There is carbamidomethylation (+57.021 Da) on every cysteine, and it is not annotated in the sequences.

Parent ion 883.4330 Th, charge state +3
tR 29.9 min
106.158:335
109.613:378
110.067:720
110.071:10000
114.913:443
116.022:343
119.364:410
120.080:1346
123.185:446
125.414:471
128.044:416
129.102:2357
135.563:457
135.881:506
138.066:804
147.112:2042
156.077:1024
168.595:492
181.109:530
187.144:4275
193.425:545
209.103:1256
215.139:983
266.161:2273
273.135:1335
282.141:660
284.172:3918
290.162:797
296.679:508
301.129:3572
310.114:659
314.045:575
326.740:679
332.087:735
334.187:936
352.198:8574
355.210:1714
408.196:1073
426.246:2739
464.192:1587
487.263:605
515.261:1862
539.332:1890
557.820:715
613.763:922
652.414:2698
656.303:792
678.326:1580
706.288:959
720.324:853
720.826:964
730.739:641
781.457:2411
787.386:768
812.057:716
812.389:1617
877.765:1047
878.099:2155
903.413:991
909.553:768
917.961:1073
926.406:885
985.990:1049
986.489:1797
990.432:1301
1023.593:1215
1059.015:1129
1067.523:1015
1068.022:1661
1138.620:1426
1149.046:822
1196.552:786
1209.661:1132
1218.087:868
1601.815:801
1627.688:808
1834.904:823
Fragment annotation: 110.07 (imm H) | 352.20 (b3) | 187.14 (a2) | 284.17 (y2) | 301.13 (HY internal) | 426.25 (y4) | 652.41 (y6) | 781.46 (y7) | 129.10 (y1-H2O) | 266.16 (y2-H2O) | 878.10 (p-NH3+++ iso1) | 147.11 (y1) | 539.33 (y5) | 515.26 (b4) | 986.49 (y17++ iso1) | 355.21 (y3) | 1068.02 (y18++ iso1) | 812.39 (y20+++ iso1) | 464.19 (HYY internal) | 678.33 (b5) | 1138.62 (y10) | 120.08 (imm F) | 273.14 (HY-CO internal) | 990.43 (b16-NH3++) | 209.10 (AH internal) | 1023.59 (y9) | 1209.66 (y11) | 1059.02 (y18-NH3++) | 408.20 (b6++) | 985.99 (y17++) | 877.77 (p-NH3+++) | 1067.52 (y18++) | 215.14 (b2) | 720.83 (b11++ iso1) | 334.19 (b3-H2O) | 720.32 (b11++) | 1149.05 (y19++) | 1196.55 (b9) | 909.55 (y8) | 812.06 (y20+++) | 487.26 (a4) | 181.11 (AH-CO internal)
Top candidate: TIHYYHSFFNEADNKEIIAAHK
Confidence: low
Close rivals: TIHYYHSFFNEADNKELIAAHK (low)
These differ only by I and L, which have the same mass.
Neutral mass: 2647.277 Da

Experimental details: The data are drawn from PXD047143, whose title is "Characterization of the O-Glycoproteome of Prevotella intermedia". The sample was sourced from Prevotella intermedia ATCC 25611 = DSM 20706. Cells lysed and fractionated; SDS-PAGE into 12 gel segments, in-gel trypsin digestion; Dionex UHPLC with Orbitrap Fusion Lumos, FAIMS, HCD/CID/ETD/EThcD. Protease: trypsin. MS instrument: Orbitrap Fusion Lumos.